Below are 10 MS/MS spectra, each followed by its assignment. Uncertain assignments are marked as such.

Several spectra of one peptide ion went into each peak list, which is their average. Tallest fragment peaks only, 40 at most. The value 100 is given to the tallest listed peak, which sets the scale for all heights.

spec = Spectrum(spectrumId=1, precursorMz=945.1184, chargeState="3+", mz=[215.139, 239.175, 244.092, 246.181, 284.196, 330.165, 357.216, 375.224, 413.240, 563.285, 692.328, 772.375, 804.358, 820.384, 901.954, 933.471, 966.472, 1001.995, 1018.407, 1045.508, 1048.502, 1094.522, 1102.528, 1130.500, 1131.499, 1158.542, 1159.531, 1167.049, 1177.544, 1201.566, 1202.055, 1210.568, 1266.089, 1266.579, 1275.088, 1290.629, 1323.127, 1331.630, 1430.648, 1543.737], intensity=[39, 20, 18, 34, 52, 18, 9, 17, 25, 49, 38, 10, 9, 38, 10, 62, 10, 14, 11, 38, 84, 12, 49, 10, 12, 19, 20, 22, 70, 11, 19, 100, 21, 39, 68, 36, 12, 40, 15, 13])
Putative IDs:
1) AVIESEN(+0.98)SAERDQLLEN(+0.98)LQEGMEVK, probability 0.99
Backbone bonds with an ion: 16 of 24; From protein: Small ribosomal subunit protein bS1 (rpsA, P0AG67); Order not fixed by the main ion series: A1-I3, S5-N7, R11-Q13, G21-M22, V24-K25
Labelled peaks: internal DQ (244.092) | y2 (246.181) | b3 (284.196) | internal IES (330.165) | y3-H2O (357.216) | y3 (375.224) | b4 (413.240) | y5 (563.285) | y6 (692.328) | b14 2+ (772.375) | y7 (820.384) | y15 2+ (901.954) | y8 (933.471) | y16 2+ (966.472) | y17 2+ (1001.995) | y18 2+ (1045.508) | y9 (1048.502) | y19-NH3 2+ (1094.522) | y20-H2O 2+ (1158.542) | y10-H2O (1159.531) | y10 (1177.544) | y21-H2O 2+ (1202.055) | y22-H2O 2+ (1266.579) | y11 (1290.629) | y23-H2O 2+ (1323.127) | b13 (1430.648) | b14 (1543.737)

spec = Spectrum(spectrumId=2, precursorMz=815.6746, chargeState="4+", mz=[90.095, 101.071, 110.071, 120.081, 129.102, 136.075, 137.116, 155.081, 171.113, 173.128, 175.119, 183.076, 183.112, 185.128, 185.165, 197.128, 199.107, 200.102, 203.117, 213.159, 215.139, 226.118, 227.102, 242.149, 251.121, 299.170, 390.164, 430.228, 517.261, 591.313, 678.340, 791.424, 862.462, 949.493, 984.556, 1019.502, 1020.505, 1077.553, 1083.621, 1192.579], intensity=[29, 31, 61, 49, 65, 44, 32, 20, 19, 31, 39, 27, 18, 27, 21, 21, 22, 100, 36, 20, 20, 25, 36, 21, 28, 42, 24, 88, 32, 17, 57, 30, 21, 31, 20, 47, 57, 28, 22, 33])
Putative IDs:
1) AQVINTN(+0.98)SLSLITQNNINKN(+0.98)QSALSSSIER, probability 0.15
2) AQVIN(+0.98)TNSLSLITQNNINKN(+0.98)QSALSSSIER, probability 0.15
3) AQVINTNSLSLITQN(+0.98)NINKN(+0.98)QSALSSSIER, probability 0.15
4) AQVINTNSLSLITQNN(+0.98)INKN(+0.98)QSALSSSIER, probability 0.15
Labelled peaks for the leading candidate: Imm-Q (101.071) | y1 (175.119) | b2-NH3 (183.076) | b2 (200.102) | b3 (299.170) | y5 (591.313) | y6 (678.340) | y7 (791.424) | y8 (862.462) | y9 (949.493) | y10 (1077.553) | y11 (1192.579)

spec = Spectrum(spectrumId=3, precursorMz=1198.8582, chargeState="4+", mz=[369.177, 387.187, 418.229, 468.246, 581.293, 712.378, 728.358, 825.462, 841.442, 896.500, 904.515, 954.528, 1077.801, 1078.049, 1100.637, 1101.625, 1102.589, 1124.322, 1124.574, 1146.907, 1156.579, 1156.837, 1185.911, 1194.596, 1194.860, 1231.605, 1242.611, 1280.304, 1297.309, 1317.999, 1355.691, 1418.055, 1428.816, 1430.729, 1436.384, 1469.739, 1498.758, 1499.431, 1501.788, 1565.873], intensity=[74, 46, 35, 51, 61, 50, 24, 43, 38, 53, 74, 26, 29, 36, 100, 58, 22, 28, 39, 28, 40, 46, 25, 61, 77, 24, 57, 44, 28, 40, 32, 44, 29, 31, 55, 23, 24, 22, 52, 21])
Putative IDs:
1) AVESVGGQLLITADHGNAEQMRDPATGQAHTAHTNLPVPLIYVGDK, probability 0.90
Backbone bonds with an ion: 13 of 45; From protein: 2,3-bisphosphoglycerate-independent phosphoglycerate mutase (gpmI, P37689); Order not fixed by the main ion series: A1-S4, G6-Q8, T12-D14, H15-A32, T34-L36, P37-V38, P39-I41, V43-K46
Labelled peaks: b4-H2O (369.177) | b4 (387.187) | y4 (418.229) | b5-H2O (468.246) | y5 (581.293) | b8 (728.358) | b9 (841.442) | y8 (904.515) | b10 (954.528) | y10 (1100.637) | y10 M+1 (1101.625) | y32 3+ (1146.907) | parent-NH3 4+ (1194.596) | parent-NH3 4+ M+1 (1194.860) | b36 3+ (1231.605) | y35 3+ (1242.611) | y36 3+ (1280.304) | y37 3+ (1317.999) | y38 3+ (1355.691) | y13 (1428.816) | y41 3+ (1436.384) | y14 (1565.873)

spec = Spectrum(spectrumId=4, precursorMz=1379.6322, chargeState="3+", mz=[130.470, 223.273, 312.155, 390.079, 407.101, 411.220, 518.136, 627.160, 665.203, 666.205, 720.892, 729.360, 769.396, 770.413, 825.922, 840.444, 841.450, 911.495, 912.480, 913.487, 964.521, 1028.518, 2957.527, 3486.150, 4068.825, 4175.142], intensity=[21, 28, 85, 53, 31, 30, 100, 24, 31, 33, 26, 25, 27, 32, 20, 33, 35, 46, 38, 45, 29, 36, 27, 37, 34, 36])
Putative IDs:
1) C(+39.99)MDQFPVDVYQGGAGTSVNMNTNEVLANIGLELM(+15.99)GHQK, probability 0.60
Labelled peaks: internal PVD (312.155) | b3 (390.079) | internal PVDV (411.220) | b4 (518.136) | b5 (665.203) | y6 (729.360) | y15-NH3 2+ (825.922) | y9-CH4SO (964.521) | y9 (1028.518)

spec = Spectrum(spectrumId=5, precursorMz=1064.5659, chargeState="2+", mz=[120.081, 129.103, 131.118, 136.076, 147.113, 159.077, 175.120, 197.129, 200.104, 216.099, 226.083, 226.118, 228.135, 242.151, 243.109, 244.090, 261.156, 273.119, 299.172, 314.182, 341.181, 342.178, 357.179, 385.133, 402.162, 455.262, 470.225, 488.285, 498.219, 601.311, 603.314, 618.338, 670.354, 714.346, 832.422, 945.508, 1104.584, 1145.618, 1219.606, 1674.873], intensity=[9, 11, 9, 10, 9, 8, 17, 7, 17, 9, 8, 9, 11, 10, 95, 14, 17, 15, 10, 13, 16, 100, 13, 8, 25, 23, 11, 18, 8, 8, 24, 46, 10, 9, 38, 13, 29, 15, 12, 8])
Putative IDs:
1) (+42.01)-AQVINTNSLSLITQN(+0.98)NINK, probability 0.95
Backbone bonds with an ion: 9 of 18; From protein: Flagellin (fliC, P04949); Order not fixed by the main ion series: A1-V3, N5-L9, S10-L11, T13-Q14, N16-I17
Labelled peaks: y1-H2O (129.103) | y1 (147.113) | y2 (261.156) | b3 (341.181) | internal NIN (342.178) | internal QVIN (455.262) | y4 (488.285) | y5 (603.314) | y6-NH3 (714.346) | y7 (832.422) | y8 (945.508) | y10 (1145.618) | y15 (1674.873)

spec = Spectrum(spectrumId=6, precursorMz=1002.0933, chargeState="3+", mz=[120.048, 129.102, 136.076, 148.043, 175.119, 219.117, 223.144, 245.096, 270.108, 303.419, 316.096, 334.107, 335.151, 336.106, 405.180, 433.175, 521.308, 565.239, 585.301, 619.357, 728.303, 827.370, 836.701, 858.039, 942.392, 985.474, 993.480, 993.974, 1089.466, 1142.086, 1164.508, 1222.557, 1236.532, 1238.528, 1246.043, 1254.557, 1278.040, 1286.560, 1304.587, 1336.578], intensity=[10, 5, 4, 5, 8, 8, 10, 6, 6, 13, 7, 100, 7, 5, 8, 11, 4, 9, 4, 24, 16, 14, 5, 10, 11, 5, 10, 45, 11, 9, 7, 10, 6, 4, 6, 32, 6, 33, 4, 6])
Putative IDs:
1) DAM(+15.99)VPM(+15.99)GGLLC(+57.02)M(+15.99)KDNSFFDVYTEC(+57.02)R, probability 0.90
Backbone bonds with an ion: 11 of 24; Order not fixed by the main ion series: D1-M3, P5-M6, G7-S16, T22-E23
Labelled peaks: Imm-Y (136.076) | y1 (175.119) | internal PM(+15.99) (245.096) | b3-CH4SO (270.108) | b3-H2O (316.096) | b3 (334.107) | y2 (335.151) | y6-H2O 2+ (405.180) | b4 (433.175) | y4 (565.239) | internal PM(+15.99)GGLL (585.301) | y5 (728.303) | y6 (827.370) | y7 (942.392) | y8 (1089.466) | y19 2+ (1164.508) | y9 (1236.532) | y21-CH4SO 2+ (1254.557) | y21-NH3 2+ (1278.040) | y21 2+ (1286.560)

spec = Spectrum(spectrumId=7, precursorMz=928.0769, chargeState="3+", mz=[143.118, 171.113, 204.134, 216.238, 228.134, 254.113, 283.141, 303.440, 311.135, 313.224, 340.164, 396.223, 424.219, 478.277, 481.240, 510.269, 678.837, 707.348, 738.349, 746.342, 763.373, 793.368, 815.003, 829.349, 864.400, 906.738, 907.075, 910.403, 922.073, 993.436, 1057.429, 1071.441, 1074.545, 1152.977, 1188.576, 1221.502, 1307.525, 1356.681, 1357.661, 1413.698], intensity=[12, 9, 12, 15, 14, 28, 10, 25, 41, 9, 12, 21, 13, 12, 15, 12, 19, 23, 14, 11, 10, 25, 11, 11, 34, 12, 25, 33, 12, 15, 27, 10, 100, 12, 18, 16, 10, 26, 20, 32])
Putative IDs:
1) AVGLHYFSKGN(+0.98)GENSYGGNGDM(+15.99)TYAR, probability 0.65
2) AVGLHYFSKGNGEN(+0.98)SYGGNGDM(+15.99)TYAR, probability 0.25
From protein: Outer membrane porin F (ompF, P02931)
Labelled peaks for the leading candidate: a2 (143.118) | b2 (171.113) | b3 (228.134) | b5 (478.277) | y4 (510.269) | b14 2+ (738.349) | y7 (829.349) | parent-CH4SO 3+ (906.738) | parent-CH4SO 3+ M+1 (907.075) | parent-H2O 3+ (922.073) | y10-CH4SO (993.436) | y10 (1057.429) | y20 2+ (1071.441) | y21 2+ (1152.977) | y22 2+ (1221.502) | y12 (1307.525)

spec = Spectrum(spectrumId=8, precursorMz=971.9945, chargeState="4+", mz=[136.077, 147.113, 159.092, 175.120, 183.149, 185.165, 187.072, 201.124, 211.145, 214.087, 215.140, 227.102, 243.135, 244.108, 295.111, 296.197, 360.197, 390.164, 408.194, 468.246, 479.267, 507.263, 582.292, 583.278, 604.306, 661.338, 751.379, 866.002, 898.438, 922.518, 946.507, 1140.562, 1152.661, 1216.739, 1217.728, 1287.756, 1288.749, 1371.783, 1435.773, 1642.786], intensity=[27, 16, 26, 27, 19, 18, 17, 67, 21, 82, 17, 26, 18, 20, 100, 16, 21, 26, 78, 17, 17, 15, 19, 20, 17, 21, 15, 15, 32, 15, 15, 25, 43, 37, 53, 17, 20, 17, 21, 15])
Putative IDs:
1) DLIGWIDQPSVELSNALM(+15.99)HHPDIN(+0.98)LILATGGPGM(+15.99)VK, probability 0.30
2) DLIGWIDQPSVELSN(+0.98)ALM(+15.99)HHPDINLILATGGPGM(+15.99)VK, probability 0.25
Labelled peaks for the leading candidate: y1 (147.113) | Imm-W (159.092) | a2 (201.124) | y9-H2O 2+ (408.194) | y6 (604.306) | y7 (661.338) | y10 (946.507)

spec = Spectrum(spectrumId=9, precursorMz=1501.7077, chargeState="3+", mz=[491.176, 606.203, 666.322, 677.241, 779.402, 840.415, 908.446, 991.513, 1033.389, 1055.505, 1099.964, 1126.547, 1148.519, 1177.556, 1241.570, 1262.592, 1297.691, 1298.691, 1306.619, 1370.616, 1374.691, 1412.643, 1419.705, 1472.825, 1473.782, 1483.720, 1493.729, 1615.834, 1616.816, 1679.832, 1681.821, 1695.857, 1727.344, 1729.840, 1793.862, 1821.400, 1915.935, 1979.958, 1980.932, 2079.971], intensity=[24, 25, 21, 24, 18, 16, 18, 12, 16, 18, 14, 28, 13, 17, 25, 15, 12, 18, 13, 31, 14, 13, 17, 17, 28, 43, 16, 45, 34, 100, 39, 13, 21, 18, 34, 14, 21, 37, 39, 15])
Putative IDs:
1) APDYDDWSTPSELGHAGLNGDILVWNPVLEDAFELSSM(+15.99)GIR, probability 0.90
Backbone bonds with an ion: 14 of 40; From protein: Aspartate--ammonia ligase (asnA, P00963); Order not fixed by the main ion series: A1-D6, W7-D21, I22-V24, P27-V28, S36-M38, G39-R41
Labelled peaks: internal PDYD (491.176) | internal PDYDD (606.203) | y6 (666.322) | b6 (677.241) | y7 (779.402) | y15 2+ (840.415) | y8 (908.446) | y9-CH4SO (991.513) | b9-H2O (1033.389) | y9 (1055.505) | b21 2+ (1099.964) | y10 (1126.547) | y11 (1241.570) | b24 2+ (1262.592) | y12-CH4SO (1306.619) | y12 (1370.616) | b26 2+ (1412.643) | y13-CH4SO (1419.705) | y13 (1483.720) | y15-CH4SO (1615.834) | y15-CH4SO M+1 (1616.816) | y15 (1679.832) | y16 (1793.862) | y17-CH4SO (1915.935) | y17 (1979.958) | y17 M+1 (1980.932) | b38 2+ (2079.971)

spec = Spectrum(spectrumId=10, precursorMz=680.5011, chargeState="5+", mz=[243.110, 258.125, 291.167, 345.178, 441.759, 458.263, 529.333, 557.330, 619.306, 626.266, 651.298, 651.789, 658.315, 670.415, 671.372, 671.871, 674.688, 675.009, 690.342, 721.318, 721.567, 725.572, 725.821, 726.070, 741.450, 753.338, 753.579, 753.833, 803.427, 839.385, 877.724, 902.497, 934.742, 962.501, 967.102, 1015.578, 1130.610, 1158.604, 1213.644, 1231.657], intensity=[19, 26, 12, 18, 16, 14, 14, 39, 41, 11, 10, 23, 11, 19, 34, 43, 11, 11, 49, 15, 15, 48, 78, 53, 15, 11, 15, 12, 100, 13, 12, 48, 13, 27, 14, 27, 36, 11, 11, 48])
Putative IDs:
1) AWNQPGNN(+0.98)GQDRDPWGSSKPGGNSEGN(+0.98)GN(+0.98)KGGR, probability 0.10
2) AWN(+0.98)QPGNN(+0.98)GQDRDPWGSSKPGGNSEGN(+0.98)GNKGGR, probability 0.10
3) AWNQPGNN(+0.98)GQDRDPWGSSKPGGN(+0.98)SEGN(+0.98)GNKGGR, probability 0.05
4) AWNQPGN(+0.98)N(+0.98)GQDRDPWGSSKPGGNSEGN(+0.98)GNKGGR, probability 0.05
Labelled peaks for the leading candidate: b2 (258.125) | y14 2+ (651.789) | y25 3+ (839.385) | y26 3+ (877.724) | y28 3+ (934.742) | y29 3+ (967.102)

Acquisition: Species sampled: Escherichia coli. The spectra were recorded with HCD fragmentation.